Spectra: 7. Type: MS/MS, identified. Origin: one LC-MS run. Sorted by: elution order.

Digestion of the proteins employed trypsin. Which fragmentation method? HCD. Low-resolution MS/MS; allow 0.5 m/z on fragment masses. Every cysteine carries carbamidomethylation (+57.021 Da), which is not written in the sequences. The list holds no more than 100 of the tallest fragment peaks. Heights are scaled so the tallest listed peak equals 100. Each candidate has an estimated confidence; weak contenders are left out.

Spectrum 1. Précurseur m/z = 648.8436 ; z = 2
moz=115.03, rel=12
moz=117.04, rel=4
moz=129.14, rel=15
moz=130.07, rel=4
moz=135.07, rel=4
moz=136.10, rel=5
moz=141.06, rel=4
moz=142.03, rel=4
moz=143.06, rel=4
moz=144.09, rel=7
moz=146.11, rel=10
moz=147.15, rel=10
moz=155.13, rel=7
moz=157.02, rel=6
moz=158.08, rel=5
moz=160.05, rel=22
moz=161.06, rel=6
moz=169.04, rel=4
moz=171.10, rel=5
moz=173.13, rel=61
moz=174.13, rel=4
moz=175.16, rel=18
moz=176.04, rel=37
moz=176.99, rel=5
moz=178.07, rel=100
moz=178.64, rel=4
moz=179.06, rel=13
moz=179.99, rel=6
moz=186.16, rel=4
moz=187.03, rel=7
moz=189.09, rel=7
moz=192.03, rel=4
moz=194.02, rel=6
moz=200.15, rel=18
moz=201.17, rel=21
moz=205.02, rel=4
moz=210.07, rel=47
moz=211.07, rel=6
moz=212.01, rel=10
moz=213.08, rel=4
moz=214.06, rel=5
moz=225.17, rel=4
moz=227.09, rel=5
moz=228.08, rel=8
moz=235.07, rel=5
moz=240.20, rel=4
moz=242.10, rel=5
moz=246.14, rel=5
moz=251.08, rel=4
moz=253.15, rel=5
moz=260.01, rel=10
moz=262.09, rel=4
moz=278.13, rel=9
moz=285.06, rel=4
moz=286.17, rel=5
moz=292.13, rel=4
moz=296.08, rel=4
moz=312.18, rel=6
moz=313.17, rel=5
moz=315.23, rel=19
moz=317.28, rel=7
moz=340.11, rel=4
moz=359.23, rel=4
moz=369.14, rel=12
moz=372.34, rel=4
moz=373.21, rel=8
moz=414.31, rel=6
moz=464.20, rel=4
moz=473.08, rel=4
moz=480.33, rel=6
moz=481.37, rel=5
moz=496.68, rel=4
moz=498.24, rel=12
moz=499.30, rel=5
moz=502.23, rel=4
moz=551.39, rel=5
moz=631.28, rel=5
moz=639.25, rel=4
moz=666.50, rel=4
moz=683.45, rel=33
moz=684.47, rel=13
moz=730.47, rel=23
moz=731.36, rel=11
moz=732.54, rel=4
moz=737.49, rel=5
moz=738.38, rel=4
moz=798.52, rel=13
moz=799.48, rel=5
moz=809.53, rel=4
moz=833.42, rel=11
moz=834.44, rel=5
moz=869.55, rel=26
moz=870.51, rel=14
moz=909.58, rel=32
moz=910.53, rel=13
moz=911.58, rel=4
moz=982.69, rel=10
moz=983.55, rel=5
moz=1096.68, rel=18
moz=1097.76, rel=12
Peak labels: y1 +R 175.16, y2 +H 312.18, y3 +W 498.24, y5 +GK 683.45, y6 +D 798.52, y7 +A 869.55, y8 +I 982.69, y9 +N 1096.68, b2 +TV 201.17, b3 +N 315.23, y3-H2O 480.33, y5-NH3 666.50, a2 173.13, y5 isotope 684.47, y7 isotope 870.51, y8 isotope 983.55, y9 isotope 1097.76
Peptide call: TVNIADGKWHR
Chance of being right: 99%
Mods: none
Elemental formula: C57H89N19O16
Mass error: -0.6 ppm
Cleavages seen: 8 of 10
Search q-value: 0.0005
Order not shown by the fragments: T1-V2, G7-K8

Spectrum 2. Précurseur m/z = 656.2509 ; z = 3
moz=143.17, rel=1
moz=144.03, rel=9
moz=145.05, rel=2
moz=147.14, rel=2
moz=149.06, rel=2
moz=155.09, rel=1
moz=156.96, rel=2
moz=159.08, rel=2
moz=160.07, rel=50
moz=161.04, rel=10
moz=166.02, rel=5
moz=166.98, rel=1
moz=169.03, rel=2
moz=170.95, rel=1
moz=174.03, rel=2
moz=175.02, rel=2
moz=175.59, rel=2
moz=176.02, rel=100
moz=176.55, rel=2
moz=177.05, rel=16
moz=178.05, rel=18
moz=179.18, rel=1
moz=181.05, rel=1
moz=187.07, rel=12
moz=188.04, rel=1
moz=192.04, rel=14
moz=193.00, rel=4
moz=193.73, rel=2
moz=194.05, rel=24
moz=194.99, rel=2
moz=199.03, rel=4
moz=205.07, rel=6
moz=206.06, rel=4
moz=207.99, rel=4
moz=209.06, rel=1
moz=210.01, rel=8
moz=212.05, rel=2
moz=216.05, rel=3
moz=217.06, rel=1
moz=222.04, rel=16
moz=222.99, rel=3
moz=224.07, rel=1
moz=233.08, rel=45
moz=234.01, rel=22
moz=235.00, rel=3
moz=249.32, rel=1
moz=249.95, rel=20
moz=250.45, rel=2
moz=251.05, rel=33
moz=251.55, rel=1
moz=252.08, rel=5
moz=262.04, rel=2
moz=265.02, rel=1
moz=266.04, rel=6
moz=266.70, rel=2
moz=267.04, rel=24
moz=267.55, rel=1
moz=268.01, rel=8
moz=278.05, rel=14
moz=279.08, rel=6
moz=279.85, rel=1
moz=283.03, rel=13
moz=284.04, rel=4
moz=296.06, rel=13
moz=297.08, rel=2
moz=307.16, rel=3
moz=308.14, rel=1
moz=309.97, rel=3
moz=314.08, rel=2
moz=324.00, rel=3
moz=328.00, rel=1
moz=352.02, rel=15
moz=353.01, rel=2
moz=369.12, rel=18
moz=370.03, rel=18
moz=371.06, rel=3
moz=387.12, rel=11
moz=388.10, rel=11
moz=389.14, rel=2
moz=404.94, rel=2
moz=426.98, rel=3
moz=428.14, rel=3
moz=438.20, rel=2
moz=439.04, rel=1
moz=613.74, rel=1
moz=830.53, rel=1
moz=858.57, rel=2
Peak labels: y2 +CK 307.16, b2 +CY 324.00, a2 296.06
Peptide call: CYCDAAHCVATGYMCK
Chance of being right: 90%
Mods: only the fixed ones
Elemental formula: C79H119N23O26S5
Mass error: +0.4 ppm
Cleavages seen: 2 of 15
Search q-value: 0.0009
Order not shown by the fragments: C1-Y2, C3-M14, C15-K16

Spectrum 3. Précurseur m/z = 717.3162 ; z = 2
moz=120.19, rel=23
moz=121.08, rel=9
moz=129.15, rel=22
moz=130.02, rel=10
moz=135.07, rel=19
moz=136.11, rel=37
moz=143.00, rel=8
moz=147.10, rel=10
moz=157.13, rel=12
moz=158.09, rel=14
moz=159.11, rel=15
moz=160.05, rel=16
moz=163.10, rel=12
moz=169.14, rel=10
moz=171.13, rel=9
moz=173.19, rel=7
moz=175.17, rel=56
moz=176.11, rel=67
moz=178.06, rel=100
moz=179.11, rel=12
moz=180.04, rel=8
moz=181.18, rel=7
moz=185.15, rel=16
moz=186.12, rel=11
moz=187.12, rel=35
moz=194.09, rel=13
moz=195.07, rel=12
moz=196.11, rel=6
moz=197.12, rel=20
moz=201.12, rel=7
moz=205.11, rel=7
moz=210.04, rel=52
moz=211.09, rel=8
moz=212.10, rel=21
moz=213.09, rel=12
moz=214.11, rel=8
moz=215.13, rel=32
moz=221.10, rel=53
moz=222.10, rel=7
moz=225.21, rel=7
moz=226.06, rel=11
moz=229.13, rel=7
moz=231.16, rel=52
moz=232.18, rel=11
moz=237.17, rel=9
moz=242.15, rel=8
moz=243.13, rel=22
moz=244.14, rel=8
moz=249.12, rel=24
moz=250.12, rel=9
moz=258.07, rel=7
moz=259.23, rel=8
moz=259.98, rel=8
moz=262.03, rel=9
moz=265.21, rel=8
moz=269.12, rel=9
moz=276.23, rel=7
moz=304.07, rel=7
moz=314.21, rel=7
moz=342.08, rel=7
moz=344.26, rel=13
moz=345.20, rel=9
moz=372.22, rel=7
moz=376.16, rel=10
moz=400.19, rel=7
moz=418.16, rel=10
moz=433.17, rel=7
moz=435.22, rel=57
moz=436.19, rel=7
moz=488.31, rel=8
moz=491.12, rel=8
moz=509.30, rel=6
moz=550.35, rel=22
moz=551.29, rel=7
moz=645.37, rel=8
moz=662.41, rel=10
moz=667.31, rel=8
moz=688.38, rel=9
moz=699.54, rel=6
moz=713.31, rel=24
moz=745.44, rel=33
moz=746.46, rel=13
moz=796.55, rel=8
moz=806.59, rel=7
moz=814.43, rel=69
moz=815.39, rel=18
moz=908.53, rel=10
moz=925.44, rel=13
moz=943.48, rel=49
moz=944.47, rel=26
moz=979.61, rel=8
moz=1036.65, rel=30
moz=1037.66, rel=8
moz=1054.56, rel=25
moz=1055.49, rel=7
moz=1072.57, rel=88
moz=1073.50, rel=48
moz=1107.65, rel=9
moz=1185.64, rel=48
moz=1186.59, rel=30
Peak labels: y1 +R 175.17, y3 +ME 435.22, y4 +D 550.35, y5 +Y 713.31, y6 +T 814.43, y7 +E 943.48, y8 +E 1072.57, y9 +L 1185.64, b2 +FT 249.12, y1-H2O 157.13, y6-H2O 796.55, y7-H2O 925.44, b2-H2O 231.16, b3-H2O 344.26, a2 221.10, Y immonium 136.11, y3 isotope 436.19, y4 isotope 551.29, y6 isotope 815.39, y7 isotope 944.47, y8 isotope 1073.50, y9 isotope 1186.59
Peptide call: FTLEETYDMER
Chance of being right: 99%
Mods: none
Elemental formula: C62H92N14O23S
Mass error: -0.1 ppm
Cleavages seen: 8 of 10
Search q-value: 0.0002
Order not shown by the fragments: F1-T2, M9-E10

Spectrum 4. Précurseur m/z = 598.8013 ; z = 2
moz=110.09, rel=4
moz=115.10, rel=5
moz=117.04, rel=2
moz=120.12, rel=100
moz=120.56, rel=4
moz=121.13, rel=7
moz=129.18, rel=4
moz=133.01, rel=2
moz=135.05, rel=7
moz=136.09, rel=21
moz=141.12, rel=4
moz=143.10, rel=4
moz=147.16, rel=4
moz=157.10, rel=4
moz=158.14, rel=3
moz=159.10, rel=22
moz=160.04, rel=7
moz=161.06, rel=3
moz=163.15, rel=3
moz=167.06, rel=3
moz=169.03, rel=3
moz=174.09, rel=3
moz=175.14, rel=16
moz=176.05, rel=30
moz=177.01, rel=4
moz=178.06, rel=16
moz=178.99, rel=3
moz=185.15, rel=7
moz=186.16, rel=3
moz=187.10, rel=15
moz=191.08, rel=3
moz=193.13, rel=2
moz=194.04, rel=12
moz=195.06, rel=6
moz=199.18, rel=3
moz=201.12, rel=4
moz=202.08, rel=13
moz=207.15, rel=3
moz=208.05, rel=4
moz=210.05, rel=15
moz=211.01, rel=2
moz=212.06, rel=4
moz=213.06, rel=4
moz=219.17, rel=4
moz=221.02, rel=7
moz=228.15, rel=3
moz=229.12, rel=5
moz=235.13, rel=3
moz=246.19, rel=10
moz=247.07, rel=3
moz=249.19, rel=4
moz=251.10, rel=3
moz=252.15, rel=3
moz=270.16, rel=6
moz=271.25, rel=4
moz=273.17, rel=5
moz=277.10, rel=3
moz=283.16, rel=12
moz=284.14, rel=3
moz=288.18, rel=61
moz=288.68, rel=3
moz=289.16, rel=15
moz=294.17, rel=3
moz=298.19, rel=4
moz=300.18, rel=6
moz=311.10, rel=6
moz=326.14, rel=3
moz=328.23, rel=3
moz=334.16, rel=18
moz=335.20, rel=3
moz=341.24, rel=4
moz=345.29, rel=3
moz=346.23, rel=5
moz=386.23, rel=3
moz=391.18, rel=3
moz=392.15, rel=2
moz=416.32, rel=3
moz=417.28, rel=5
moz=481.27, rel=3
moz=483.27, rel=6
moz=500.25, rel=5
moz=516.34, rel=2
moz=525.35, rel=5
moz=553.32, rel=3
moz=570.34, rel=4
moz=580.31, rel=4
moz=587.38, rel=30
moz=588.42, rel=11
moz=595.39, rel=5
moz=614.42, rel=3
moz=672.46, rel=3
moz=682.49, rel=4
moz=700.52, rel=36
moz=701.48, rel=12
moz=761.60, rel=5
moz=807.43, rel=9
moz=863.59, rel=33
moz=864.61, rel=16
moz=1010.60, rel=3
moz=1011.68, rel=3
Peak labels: y1 +R 175.14, y2 +I 288.18, y4 +PD 500.25, y5 +S 587.38, y6 +L 700.52, y7 +Y 863.59, y8 +F 1010.60, b2 +DA 187.10, b3 +F 334.16, y1-H2O 157.10, y3-NH3 386.23, y4-NH3 483.27, y5-NH3 570.34, y6-H2O 682.49, b2-H2O 169.03, a2 159.10, F immonium 120.12, Y immonium 136.09, y5 isotope 588.42, y6 isotope 701.48, y7 isotope 864.61
Peptide call: DAFYLSPDIR
Chance of being right: 99%
Mods: none
Elemental formula: C55H81N13O17
Mass error: +0.6 ppm
Cleavages seen: 7 of 9
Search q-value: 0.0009
Order not shown by the fragments: D1-A2, P7-D8

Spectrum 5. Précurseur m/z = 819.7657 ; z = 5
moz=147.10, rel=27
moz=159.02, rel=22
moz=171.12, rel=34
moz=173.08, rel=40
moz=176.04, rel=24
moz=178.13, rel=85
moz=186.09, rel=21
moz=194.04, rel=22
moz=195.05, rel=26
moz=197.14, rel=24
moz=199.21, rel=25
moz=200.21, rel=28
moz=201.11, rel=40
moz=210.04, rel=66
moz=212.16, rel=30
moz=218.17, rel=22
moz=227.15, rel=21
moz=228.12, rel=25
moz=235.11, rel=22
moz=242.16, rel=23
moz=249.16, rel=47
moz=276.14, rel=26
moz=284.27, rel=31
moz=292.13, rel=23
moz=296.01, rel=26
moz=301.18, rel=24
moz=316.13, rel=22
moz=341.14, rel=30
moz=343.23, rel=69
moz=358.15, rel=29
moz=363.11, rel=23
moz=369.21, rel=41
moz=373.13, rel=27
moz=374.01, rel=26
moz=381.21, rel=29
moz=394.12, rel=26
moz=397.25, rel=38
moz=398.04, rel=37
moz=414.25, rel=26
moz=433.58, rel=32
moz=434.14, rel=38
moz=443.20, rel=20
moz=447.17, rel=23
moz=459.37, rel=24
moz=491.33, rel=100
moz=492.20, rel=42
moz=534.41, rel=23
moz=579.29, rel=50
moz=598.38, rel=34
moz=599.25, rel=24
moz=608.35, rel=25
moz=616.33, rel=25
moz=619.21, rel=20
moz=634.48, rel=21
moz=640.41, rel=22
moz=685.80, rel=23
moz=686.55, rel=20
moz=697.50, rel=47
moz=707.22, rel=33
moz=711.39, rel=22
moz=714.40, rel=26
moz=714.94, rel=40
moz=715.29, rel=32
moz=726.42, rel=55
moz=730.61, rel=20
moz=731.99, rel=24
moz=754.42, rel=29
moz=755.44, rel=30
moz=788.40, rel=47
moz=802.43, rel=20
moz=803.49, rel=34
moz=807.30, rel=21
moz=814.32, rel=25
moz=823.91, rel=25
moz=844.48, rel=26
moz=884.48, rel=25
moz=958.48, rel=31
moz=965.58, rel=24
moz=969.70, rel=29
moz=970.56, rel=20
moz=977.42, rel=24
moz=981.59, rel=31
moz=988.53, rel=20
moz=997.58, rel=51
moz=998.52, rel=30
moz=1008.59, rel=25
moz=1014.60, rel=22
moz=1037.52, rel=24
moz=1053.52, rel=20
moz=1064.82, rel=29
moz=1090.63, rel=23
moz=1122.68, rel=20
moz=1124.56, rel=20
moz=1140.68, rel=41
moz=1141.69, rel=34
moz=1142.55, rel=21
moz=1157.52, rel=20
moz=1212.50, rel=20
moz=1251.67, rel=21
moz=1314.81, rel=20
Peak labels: y1 +K 147.10, y3 +SC 394.12, y4 +P 491.33, y5 +Q 619.21, y9 1053.52, b2 +RA 228.12, b3 +D 343.23, b6 +PSA 598.38, b7 +Q 726.42, b8++ +T 414.25, b9 +G 884.48, b10 +I 997.58, b11 +C 1157.52, b11++ 579.29, b19-H2O++ 1008.59, a2 200.21, b21++ or y10 1140.68, y4 isotope 492.20, b10 isotope 998.52
Peptide call: RADPSAQTGICMAVEGDNCVFDGVIYQSGETFQPSCK
Chance of being right: 90%
Mods: only the fixed ones
Elemental formula: C171H264N48O61S4
Mass error: +0.2 ppm
Cleavages seen: 13 of 36
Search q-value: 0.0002
Order not shown by the fragments: R1-A2, P4-A6, M12-S28, G29-F32, S35-C36

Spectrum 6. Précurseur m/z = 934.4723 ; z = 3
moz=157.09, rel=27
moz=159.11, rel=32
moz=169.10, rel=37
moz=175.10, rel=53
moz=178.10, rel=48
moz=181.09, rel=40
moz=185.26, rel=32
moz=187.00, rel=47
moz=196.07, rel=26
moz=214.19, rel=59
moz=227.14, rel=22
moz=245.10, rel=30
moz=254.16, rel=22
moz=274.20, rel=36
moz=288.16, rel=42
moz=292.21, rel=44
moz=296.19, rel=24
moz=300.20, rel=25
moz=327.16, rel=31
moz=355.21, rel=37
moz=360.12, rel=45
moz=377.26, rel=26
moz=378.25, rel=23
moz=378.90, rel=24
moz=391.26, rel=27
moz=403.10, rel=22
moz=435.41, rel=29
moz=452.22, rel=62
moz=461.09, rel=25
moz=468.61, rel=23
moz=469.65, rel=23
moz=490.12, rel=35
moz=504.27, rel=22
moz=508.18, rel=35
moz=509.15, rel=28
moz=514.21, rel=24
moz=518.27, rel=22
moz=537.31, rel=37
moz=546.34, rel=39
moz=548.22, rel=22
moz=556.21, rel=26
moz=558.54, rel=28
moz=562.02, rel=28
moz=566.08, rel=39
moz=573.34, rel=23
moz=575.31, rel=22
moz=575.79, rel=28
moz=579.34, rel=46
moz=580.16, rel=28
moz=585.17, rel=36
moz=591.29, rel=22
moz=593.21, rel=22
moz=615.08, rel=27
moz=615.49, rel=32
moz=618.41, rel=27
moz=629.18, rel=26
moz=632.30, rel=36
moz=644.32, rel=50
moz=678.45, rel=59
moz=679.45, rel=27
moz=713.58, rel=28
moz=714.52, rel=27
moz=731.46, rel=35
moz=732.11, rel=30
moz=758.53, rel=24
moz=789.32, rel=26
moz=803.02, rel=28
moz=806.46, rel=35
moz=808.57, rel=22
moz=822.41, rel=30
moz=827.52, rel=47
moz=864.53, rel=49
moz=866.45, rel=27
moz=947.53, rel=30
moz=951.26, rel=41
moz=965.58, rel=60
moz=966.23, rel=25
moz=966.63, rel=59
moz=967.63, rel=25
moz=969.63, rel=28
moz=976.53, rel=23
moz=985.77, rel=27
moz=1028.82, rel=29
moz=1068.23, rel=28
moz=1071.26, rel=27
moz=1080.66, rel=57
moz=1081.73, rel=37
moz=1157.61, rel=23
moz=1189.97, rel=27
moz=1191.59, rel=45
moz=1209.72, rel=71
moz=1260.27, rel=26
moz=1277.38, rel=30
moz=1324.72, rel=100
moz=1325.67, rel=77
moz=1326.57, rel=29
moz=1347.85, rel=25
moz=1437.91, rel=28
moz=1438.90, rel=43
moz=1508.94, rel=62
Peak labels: y1 +R 175.10, y2 +V 274.20, y4 +SF 508.18, y5 +A 579.34, y6 +V 678.45, y8 +GE 864.53, y9 +T 965.58, y10 +D 1080.66, y11 +E 1209.72, y12 +D 1324.72, y13 +I 1437.91, y14 +A 1508.94, y17++ +TYQ 951.26, b3 +QLI 355.21, b5 +NY 632.30, b6 +V 731.46, b17++ 969.63, y1-H2O 157.09, a2 214.19, a3 327.16, y6 isotope 679.45, y10 isotope 1081.73, y12 isotope 1325.67
Peptide call: QLINYVLGTYQAIDEDTGEVASFVR
Chance of being right: 99%
Mods: none
Elemental formula: C125H193N31O42
Mass error: +1.1 ppm
Cleavages seen: 16 of 24
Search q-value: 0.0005
Order not shown by the fragments: Q1-I3, N4-Y5, L7-G8, T9-Q11, G18-E19, S22-F23

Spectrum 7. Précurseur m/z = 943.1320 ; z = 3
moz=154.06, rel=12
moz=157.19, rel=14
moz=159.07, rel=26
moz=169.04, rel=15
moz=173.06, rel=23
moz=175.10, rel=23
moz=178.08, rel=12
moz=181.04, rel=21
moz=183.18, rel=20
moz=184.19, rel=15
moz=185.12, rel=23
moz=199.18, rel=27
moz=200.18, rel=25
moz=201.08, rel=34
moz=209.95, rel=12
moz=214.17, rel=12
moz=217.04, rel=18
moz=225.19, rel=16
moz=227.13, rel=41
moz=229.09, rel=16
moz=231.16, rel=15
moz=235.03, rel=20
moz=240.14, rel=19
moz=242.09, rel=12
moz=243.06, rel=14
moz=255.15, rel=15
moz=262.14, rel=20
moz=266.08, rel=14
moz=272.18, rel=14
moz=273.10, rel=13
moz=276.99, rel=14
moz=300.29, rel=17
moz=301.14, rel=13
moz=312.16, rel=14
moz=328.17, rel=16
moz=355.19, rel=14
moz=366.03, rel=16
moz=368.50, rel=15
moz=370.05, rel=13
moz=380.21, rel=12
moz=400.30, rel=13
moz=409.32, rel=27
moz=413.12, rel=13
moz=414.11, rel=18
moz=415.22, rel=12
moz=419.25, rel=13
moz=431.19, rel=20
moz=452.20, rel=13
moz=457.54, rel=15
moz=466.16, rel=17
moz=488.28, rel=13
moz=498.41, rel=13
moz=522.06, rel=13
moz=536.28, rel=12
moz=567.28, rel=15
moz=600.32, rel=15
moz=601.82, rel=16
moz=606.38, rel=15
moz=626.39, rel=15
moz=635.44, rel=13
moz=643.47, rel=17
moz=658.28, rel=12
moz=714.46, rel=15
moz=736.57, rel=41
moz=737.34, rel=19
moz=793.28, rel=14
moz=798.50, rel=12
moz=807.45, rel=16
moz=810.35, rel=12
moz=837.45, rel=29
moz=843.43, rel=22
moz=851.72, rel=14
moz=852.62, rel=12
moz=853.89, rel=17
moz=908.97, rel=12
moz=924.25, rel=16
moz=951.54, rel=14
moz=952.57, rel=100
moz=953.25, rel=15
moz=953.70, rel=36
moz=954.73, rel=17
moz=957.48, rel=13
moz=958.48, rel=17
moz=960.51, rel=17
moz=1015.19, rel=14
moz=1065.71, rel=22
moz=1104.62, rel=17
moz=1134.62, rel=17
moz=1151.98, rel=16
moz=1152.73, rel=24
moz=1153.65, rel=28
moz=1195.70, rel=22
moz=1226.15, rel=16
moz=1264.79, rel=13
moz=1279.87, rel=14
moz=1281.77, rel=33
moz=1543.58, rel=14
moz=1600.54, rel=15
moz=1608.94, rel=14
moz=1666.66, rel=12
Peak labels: y1 +R 175.10, y2 +S 262.14, y3 +F 409.32, y5 +LL 635.44, y6 +T 736.57, y8 +TD 952.57, y9 +L 1065.71, y10 +S 1152.73, y11 +E 1281.77, b7 843.43, b8 +N 957.48, b20++ 1153.65, y1-H2O 157.19, b2-NH3 183.18, W immonium 159.07
Peptide call: AQWDENVNSFEIIESLTDTLLFSR
Chance of being right: 99%
Mods: none
Elemental formula: C126H191N31O43
Mass error: +1.0 ppm
Cleavages seen: 12 of 23
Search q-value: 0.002
Order not shown by the fragments: A1-V7, S9-I13, T17-D18